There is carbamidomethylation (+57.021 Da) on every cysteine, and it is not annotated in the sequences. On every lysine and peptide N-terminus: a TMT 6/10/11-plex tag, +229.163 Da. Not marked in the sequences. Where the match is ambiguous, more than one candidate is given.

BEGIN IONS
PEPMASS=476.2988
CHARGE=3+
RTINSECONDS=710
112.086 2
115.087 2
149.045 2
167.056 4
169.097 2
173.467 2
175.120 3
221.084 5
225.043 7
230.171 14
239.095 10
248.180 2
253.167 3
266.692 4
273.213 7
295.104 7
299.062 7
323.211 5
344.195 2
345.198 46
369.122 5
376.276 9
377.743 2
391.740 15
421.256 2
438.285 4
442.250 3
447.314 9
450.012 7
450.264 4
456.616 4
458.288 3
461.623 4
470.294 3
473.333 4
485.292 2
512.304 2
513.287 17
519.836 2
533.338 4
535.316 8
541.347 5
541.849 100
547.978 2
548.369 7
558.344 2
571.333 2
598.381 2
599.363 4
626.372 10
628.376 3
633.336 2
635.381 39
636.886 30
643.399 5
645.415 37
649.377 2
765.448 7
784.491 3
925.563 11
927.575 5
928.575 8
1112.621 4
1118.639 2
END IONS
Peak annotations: immonium R-NH3 (112.086), internal PA (169.097), intact tag (230.171), y4^2 (323.211), b1 (345.198), y1 (376.276), b5^2 (391.740), internal PALR (438.285), b2 (442.250), y2 (447.314), precursor-H2O^3 (470.294), a3 (485.292), b3 (513.287), y8-NH3^2 (533.338), y8^2 (541.849), a4 (598.381), b4 (626.372), y4 (645.415), b5-NH3 (765.448), y5-NH3 (784.491)
Sequence: DPALRPTAK, high, 99%
Mods: only the fixed ones
Elemental formula: C58[13C]8H113N15[15N]2O17
Calculated mass: 1425.8709 Da
Bond coverage: 7 of 8
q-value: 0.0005
Protein: Protein kinase domain-containing protein (CHLRE_13g592000v5, A0A2K3D170)
Position in protein: 1295-1303
Protein's organism: Chlamydomonas reinhardtii
Observed mass: 1425.875 Da
Order not shown by the fragments: P6-T7

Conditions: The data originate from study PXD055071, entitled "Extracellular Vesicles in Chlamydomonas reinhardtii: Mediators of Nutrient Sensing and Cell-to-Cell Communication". The analysed material came from Chlamydomonas reinhardtii. Conditions of this sample: material: extracellular vesicles from culture medium. Protease: trypsin. Fragmentation by HCD; spectra measured on Orbitrap Fusion.